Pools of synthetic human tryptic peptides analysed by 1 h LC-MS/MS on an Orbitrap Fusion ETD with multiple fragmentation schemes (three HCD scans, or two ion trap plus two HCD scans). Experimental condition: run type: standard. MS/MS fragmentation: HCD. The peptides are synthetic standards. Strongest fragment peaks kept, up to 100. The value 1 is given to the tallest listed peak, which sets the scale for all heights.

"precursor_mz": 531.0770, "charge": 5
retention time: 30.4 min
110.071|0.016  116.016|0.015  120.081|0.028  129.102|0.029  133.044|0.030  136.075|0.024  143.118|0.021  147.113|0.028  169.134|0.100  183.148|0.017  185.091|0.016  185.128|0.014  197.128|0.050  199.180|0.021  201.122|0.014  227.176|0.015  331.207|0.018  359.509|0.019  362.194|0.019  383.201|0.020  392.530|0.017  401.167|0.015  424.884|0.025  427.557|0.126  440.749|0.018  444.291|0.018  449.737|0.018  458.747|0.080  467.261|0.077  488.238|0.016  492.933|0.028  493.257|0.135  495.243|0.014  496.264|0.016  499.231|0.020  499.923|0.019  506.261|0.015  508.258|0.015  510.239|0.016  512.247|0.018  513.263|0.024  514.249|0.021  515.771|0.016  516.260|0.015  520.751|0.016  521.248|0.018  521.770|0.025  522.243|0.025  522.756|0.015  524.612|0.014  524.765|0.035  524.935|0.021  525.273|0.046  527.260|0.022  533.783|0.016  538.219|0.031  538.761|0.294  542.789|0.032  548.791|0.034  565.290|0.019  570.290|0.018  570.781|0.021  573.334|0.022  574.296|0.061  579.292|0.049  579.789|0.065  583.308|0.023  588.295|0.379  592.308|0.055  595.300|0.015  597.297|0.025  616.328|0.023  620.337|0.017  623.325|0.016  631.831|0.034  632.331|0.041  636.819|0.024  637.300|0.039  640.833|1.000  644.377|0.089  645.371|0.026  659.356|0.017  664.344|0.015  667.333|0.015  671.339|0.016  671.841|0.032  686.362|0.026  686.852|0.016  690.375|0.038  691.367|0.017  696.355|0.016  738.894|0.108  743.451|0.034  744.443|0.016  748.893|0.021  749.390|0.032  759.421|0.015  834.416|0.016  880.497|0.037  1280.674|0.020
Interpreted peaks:
y3 331.207
y4 444.291
y5 573.334
y6 644.377
y7 743.451
y8 880.497
y8^2 440.749
y10^2 548.791
y11^2 592.308
y12 1280.674
y12^2 640.833
y12^3 427.557
y13^2 690.375
y14^2 738.894
y14^3 492.933
y16^3 579.292
b8^2 458.747
b9^2 538.761
b9^3 359.509
b10^2 588.295
b10^3 392.530
b11^2 636.819
b11^3 424.884
b12^2 686.362
y9-18^2 496.264
y11-18^2 583.308
y12-18^2 631.831
y12-17^2 632.331
b8-18^2 449.737
b10-17^2 579.789
int(VP-28) 169.134
int(PS) 185.091
int(VP) 197.128
int(PSSE) 401.167
imm H 110.071
imm C(cam) 133.044
Top candidate: RKSVNTTEC(cam)VPVPSSEHVAEIVGR - 99%
PTMs: carbamidomethylation on C9; Formula: C111H187N35O38S; Error: -0.4 ppm; Order taken from the database: R1-E8, S15-E16, V22-R24